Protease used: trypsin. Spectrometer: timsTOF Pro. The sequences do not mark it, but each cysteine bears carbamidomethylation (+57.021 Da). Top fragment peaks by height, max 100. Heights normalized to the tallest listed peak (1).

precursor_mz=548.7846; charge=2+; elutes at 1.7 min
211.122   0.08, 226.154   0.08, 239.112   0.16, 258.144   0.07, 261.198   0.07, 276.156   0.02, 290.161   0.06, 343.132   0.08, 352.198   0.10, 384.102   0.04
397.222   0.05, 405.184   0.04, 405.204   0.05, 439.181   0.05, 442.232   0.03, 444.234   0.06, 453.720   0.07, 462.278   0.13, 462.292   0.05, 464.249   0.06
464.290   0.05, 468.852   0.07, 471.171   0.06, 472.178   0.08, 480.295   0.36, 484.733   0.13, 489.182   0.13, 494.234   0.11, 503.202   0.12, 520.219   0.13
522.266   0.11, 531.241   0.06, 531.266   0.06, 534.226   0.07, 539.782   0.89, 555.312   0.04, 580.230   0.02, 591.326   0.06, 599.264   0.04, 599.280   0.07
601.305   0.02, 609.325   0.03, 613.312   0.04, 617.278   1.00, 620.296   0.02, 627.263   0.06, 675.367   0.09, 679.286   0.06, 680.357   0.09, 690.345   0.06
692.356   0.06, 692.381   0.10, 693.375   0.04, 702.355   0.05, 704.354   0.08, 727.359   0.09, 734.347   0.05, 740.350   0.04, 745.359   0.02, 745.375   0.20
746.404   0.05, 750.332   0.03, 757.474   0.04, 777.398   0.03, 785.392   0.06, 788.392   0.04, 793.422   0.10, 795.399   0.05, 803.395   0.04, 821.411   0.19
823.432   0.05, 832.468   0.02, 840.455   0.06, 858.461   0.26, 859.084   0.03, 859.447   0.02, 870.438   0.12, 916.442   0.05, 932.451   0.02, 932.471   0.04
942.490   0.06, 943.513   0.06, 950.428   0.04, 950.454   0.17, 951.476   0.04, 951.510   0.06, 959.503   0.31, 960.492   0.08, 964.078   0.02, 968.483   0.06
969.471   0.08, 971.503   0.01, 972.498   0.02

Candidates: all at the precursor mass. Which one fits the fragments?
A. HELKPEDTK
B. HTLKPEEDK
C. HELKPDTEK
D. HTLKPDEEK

Candidate D. Per candidate, the matched b and y ions number 2 for A, 9 for B, 4 for C and 13 for D.

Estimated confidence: confident
Fragment assignments:
276.16 → y2
405.20 → y3
520.22 → y4
617.28 → y5
745.38 → y6
858.46 → y7
959.50 → y8
239.11 → b2
352.20 → b3
480.30 → b4
692.38 → b6
821.41 → b7
950.45 → b8
258.14 → y2-H2O
503.20 → y4-NH3
599.26 → y5-H2O
727.36 → y6-H2O
840.46 → y7-H2O
942.49 → y8-NH3
462.28 → b4-H2O
803.40 → b7-H2O
932.45 → b8-H2O
211.12 → a2
793.42 → a7
539.78 → precursor-H2O++
226.15 → int KP
471.17 → int PDEE